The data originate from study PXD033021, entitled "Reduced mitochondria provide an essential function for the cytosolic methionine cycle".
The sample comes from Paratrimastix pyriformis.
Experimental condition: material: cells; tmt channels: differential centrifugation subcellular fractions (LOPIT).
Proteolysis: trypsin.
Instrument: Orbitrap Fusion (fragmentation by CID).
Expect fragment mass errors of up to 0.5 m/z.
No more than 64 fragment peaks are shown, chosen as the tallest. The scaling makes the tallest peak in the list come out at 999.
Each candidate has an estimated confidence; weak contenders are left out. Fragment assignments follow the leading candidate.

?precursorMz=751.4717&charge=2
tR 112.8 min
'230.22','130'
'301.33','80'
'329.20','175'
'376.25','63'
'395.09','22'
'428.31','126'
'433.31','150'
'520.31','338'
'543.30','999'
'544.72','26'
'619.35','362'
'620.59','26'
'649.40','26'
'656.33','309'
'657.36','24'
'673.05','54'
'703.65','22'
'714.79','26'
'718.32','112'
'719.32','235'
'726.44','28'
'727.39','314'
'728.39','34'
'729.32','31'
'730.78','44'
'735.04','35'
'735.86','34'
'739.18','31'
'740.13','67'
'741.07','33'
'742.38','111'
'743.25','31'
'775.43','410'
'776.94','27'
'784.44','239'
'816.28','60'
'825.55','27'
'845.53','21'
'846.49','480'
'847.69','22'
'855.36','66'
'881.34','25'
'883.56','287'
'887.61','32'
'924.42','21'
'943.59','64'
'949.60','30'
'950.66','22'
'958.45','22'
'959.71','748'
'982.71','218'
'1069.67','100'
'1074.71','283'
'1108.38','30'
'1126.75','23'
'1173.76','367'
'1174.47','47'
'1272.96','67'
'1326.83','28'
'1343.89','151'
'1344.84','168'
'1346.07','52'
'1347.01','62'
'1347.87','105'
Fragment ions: 301.33 (a1), 329.20 (b1), 376.25 (y1), 428.31 (b2), 433.31 (y2), 520.31 (y3), 543.30 (b3), 619.35 (y4), 656.33 (b4), 657.36 (b4 13C), 718.32 (y5), 727.39 (b5), 728.39 (b5 13C), 742.38 (precursor-H2O²⁺), 775.43 (y6), 784.44 (b6), 846.49 (y7), 883.56 (b7), 959.71 (y8), 982.71 (b8), 1069.67 (b9), 1074.71 (y9), 1126.75 (b10), 1173.76 (y10)
Candidates, best first:
* [TMT6plex]-VVDIAGVVSGK[TMT6plex], probability 0.99
Mods: a TMT 6/10/11-plex tag on the N-terminus and a TMT 6/10/11-plex tag on K11
Theoretical neutral mass: 1500.9281 Da
Precursor error: +0.5 ppm
Intensity explained: 76%
Bonds covered: 10 of 10
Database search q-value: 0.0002
From protein: Vesicle-fusing ATPase (PAPYR_9960, A0ABQ8UCR1)
Neutral mass: 1500.929 Da
Residues the ladder does not order: none